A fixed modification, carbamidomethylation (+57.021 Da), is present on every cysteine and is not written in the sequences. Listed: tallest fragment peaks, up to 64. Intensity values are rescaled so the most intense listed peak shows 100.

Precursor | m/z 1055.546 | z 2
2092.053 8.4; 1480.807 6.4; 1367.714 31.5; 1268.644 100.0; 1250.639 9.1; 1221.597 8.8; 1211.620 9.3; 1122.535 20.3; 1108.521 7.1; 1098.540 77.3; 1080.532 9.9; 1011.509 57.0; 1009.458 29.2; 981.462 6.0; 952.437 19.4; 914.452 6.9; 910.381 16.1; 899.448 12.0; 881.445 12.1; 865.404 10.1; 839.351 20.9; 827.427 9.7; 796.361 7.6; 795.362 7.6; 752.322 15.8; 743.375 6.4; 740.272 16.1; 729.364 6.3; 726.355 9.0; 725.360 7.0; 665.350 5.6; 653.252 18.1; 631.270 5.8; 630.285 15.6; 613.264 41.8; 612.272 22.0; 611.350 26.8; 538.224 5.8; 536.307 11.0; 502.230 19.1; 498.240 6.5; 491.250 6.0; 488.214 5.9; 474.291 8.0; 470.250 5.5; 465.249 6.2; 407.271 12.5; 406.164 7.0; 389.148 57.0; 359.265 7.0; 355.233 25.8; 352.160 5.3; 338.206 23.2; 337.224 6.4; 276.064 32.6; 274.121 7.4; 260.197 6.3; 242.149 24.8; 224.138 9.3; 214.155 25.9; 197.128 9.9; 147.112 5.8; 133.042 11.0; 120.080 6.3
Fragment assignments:
imm(C(cam)): 133.042
y1: 147.112
a2: 214.155
b2-H2O: 224.138
b2: 242.149
y2: 260.197
LC internal: 274.121
CD internal: 276.064
b3-H2O: 337.224
b3-NH3: 338.206
HDV internal: 352.160
b3: 355.233
y3: 359.265
LCD internal: 389.148
y4: 474.291
CDLV internal: 488.214
b4-NH3: 498.240
LLCD internal: 502.230
PSSEH internal: 538.224
y5: 611.350
b5-NH3: 613.264
b5: 630.285
PSSEHD internal: 653.252
b6-H2O: 725.360
b6-NH3: 726.355
b6: 743.375
y7: 827.427
b8-H2O: 881.445
y8: 914.452
y9: 1011.509
y10-H2O: 1080.532
y10: 1098.540
y11: 1211.620
y12-H2O: 1250.639
y12: 1268.644
y13: 1367.714
y14: 1480.807
Candidate: QLLCDLVGISPSSEHDVLK
Certainty: very high
Mods: only the fixed ones; Chemical formula: C91H152N24O31S; Calculated mass: 2109.0776 Da; Explained intensity: 71%; Cleavages seen: 15 of 18; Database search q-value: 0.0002

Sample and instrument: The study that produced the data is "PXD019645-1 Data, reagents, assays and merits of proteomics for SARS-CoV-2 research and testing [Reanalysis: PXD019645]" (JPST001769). The proteins underwent trypsin digestion. The instrument was Orbitrap Fusion Lumos.